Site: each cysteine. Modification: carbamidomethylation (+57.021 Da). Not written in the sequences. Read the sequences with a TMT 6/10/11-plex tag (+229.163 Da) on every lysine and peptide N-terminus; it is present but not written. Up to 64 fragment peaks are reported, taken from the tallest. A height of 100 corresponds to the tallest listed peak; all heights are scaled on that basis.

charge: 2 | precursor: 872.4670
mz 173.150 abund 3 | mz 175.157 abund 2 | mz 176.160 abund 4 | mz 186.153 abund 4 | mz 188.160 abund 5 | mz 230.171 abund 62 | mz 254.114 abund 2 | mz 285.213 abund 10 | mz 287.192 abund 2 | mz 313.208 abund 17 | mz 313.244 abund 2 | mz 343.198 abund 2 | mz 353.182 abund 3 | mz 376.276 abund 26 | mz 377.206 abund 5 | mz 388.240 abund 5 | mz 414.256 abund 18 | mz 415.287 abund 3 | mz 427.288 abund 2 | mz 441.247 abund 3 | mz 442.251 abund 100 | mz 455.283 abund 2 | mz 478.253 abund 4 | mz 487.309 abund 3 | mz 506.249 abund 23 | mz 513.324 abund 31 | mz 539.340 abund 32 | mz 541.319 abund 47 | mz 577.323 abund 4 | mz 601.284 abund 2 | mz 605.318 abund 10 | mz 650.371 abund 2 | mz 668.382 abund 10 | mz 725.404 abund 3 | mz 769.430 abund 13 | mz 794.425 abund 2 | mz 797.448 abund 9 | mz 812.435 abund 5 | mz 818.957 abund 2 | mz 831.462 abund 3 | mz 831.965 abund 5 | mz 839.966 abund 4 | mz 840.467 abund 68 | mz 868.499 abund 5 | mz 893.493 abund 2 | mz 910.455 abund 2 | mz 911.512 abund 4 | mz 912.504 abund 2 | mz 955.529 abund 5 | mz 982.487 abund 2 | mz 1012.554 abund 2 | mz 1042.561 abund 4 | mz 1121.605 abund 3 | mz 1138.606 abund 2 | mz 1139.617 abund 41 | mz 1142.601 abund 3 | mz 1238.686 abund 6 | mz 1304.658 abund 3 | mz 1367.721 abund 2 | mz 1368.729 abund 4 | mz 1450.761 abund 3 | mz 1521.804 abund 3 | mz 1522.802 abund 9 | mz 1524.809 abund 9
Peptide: M(+15.99)EVPSSVTEYK
Certainty: secure, 99%
Modified residues: oxidation on M1
Elemental formula: C71[13C]8H128N14[15N]2O25S
Bonds covered: 10 of 10
Species: Mus musculus
Precursor neutral mass: 1742.919 Da
Matched peaks:
mz,ion
230.171,intact tag
376.276,y1
377.206,b1
442.251,b2-CH4SO
478.253,a2
506.249,b2
539.340,y2
541.319,b3-CH4SO
577.323,a3
601.284,internal-PSSVTE
605.318,b3
650.371,y3-H2O
668.382,y3
725.404,b5-CH4SO
769.430,y4
812.435,b6-CH4SO
840.467,prec-CH4SO²⁺
868.499,y5
955.529,y6
1012.554,b8-CH4SO
1042.561,y7
1121.605,y8-H2O
1139.617,y8
1238.686,y9
1304.658,b10-CH4SO
1367.721,y10
1368.729,y10 13C

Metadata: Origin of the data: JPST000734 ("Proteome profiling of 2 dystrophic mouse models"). The analysed material came from Mus musculus. The sample: strain: C57BL/6 background; material: tibialis anterior muscle; health: mixed: healthy and Duchenne muscular dystrophy models; time: 16 weeks of age; multiplexed genotypes: wild type, mdx, mdx52 (3 mice each); fraction: IEF fraction 49. Digested with trypsin. Spectra were acquired by HCD fragmentation; the instrument was Q Exactive.